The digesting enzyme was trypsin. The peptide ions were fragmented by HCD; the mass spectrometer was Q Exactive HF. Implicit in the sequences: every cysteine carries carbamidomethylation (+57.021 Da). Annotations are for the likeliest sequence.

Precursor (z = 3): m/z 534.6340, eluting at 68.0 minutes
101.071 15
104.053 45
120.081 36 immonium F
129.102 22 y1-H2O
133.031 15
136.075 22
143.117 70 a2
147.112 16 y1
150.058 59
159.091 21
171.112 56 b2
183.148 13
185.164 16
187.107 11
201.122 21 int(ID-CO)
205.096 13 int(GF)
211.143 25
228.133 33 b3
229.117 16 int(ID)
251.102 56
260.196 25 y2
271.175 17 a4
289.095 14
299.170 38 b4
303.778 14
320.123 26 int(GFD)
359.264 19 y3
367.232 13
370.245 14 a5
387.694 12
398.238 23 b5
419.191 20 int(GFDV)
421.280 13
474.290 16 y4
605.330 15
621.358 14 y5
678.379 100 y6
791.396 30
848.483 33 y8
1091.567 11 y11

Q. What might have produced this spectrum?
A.
1. VAGAVIDGAGLGFDVLK (confidence 0.99)

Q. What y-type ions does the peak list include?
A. y1, y2, y3, y4, y5, y6, y8 and y11.

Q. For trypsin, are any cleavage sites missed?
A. Missed cleavages: none.

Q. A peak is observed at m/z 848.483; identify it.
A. Identity of m/z 848.483: y8 - the last 8 residues (GLGFDVLK), charge 1+.